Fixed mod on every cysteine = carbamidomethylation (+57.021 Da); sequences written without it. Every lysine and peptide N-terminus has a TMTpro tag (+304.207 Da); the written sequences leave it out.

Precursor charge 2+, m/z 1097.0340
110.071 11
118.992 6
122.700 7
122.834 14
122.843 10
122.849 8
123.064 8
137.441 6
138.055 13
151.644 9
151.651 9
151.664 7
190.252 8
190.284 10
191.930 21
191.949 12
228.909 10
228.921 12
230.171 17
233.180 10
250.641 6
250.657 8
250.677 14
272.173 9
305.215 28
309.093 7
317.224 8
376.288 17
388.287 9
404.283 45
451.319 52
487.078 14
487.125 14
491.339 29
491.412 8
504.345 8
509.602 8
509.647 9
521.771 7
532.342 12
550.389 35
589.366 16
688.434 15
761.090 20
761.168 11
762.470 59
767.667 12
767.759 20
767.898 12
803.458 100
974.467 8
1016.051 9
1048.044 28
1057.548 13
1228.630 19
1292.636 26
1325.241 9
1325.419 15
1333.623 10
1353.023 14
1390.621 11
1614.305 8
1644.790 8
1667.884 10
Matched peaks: cleaved tag = 305.215 | a1 = 376.288 | b1 = 404.283 | y1 = 451.319 | a2 = 504.345 | b2 = 532.342 | y2 = 550.389 | b3 = 589.366 | b4 = 688.434 | y4 = 762.470 | b5 = 803.458 | parent-H3PO4^2 = 1048.044 | y9-H3PO4 = 1292.636 | b10-H3PO4 = 1333.623 | y9 = 1390.621
Proposed sequence: VQGVDPGCM(ox)S(ph)PDVK
Estimated confidence: 99%
Elemental formula: C77[13C]14H152N19[15N]4O32PS2
Share of listed intensity explained: 46%
Bonds covered: 8 of 13
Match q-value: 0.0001
From protein: LIM domain kinase 1 (Limk1, P53668)
Order not shown by the fragments: P6-S10, P11-D12

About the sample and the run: Species of origin: Mus musculus. Experimental condition: material: whole brain; time: postnatal day 21; extract: phosphopeptide immunoaffinity enrichment. Digestion enzyme: trypsin. Fragmentation was carried out by HCD, with Orbitrap Fusion as the instrument.